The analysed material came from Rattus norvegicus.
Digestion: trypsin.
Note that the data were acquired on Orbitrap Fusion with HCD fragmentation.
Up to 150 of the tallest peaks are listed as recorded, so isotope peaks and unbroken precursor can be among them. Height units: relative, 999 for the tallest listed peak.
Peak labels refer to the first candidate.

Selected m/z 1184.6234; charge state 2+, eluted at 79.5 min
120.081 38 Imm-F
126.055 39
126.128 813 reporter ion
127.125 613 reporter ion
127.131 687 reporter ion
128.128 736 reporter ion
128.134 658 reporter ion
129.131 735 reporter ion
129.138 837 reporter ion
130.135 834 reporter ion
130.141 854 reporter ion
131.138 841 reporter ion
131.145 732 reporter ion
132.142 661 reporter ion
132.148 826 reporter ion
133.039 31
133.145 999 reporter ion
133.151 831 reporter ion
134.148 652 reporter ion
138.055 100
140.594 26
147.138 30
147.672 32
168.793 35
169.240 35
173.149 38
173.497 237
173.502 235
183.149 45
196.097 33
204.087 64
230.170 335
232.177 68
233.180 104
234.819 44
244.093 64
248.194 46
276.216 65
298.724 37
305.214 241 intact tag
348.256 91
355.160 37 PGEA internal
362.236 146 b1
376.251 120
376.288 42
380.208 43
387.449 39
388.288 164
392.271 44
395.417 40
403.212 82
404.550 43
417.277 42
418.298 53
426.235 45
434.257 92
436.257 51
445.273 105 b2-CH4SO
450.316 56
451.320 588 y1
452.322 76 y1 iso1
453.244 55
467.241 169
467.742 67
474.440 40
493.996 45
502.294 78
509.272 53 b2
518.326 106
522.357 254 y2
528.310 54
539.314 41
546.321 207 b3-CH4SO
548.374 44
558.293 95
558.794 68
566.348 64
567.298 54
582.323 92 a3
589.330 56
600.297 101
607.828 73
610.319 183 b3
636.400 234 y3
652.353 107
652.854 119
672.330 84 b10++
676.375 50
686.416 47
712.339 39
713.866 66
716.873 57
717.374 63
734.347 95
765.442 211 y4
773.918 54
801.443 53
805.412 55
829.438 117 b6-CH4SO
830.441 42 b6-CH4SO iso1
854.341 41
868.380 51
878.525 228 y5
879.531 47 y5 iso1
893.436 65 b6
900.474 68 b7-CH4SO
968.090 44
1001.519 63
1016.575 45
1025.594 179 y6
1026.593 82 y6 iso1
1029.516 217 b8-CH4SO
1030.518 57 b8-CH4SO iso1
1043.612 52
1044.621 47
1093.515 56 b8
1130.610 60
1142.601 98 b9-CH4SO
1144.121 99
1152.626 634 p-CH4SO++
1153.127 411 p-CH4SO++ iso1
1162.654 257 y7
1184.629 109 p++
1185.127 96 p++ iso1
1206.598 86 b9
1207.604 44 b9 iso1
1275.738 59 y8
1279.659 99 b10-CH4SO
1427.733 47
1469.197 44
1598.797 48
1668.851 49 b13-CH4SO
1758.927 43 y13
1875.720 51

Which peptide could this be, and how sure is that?
(tmtpro)-GM(ox)TPGEAEIHFLENAK(tmtpro) (prob. 99%)